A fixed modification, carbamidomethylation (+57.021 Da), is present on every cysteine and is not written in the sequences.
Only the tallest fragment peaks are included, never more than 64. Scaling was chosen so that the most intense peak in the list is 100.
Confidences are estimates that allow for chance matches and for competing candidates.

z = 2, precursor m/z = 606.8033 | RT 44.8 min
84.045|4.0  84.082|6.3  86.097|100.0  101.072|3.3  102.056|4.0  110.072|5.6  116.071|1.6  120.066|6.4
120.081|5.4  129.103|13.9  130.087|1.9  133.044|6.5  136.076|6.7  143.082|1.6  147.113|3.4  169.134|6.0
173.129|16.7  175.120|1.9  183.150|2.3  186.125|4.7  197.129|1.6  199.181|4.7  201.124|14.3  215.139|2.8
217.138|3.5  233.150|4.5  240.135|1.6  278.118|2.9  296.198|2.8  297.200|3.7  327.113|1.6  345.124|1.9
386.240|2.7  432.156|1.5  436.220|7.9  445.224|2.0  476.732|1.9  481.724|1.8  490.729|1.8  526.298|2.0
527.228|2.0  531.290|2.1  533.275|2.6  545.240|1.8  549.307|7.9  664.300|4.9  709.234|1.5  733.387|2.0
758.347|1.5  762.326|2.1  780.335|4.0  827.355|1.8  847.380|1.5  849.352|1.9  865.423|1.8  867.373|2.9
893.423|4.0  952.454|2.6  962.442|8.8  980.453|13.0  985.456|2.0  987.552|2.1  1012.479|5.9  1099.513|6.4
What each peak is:
120.066	y1 +T
233.150	y2 +I
664.300	y6
827.355	y7 +Y
1012.479	y9 +GK
1099.513	y10 +S
201.124	b2 +IS
386.240	b4 +GK
549.307	b5 +Y
733.387	b7 +PS
893.423	b8 +C
980.453	b9 +S
490.729	b9++
102.056	y1-H2O
215.139	y2-H2O
240.135	b3-H2O
531.290	b5-H2O
962.442	b9-H2O
481.724	b9-H2O++
173.129	a2
865.423	a8
952.454	a9
186.125	int(GK)
327.113	int(PSC-H2O)
345.124	int(PSC)
432.156	int(PSCS)
436.220	int(SGKY)
545.240	int(PSCSI)
84.082	immonium K-NH3
86.097	immonium L/I
133.044	immonium C(cam)
136.076	immonium Y
Hits:
* ISGKYPSCSIT, 99%
Modified residues: only the fixed ones; Precursor error: +5.3 ppm; Explained intensity: 72%; Bond coverage: 8 of 10; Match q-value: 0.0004; Residues whose order the peaks leave open: G3-K4, P6-S7

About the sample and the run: This sample is of Nematostella vectensis origin. The sample: material: whole polyps (3 females pooled); strain: North Carolina population; treatment: control (20 °C, normal conditions). The sample was digested using trypsin. Run on Q Exactive, fragmented with HCD.